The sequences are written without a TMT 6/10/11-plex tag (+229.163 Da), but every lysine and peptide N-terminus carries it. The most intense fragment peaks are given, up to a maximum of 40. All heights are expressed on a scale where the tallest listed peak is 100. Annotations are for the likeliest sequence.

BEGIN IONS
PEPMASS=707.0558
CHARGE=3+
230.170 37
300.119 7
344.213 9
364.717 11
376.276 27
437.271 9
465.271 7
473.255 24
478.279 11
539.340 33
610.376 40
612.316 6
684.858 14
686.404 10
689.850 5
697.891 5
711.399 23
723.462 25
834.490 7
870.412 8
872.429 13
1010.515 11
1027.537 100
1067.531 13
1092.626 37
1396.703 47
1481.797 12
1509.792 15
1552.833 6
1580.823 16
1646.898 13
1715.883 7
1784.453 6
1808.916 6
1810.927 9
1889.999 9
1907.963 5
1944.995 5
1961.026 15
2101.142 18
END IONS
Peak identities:
376.28,y1 +K
539.34,y2 +Y
610.38,y3 +A
723.46,y4 +L
1092.63,y8
1646.90,y13
344.21,b1 +N
473.26,b2 +E
364.72,b4^2 +VR
1027.54,b7 +PSD
1396.70,b11
1509.79,b12 +L
1580.82,b13 +A
834.49,y5-NH3
711.40,b4-NH3
1010.52,b7-NH3
1067.53,b8-NH3
689.85,b11-H2O^2
1481.80,a12
1552.83,a13
300.12,int. PSD
230.17,intact tag
Sequences that fit:
1. NEVRPSDGPSQLAYK: 99%
Modified residues: only the fixed ones | Molecular formula: C87[13C]8H153N23[15N]2O29 | Calculated monoisotopic mass: 2118.1475 Da | Matched intensity: 76% | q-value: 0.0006 | From protein: Envoplakin (EVPL, A0A8P0SAJ2) | Residues: 811-825 | Protein's organism: Canis lupus | Measured neutral mass: 2118.146 Da

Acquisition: The sample comes from Canis lupus familiaris. The sample: strain: MDCK-II. The digest was prepared with trypsin. Instrument of acquisition: Orbitrap Fusion Lumos.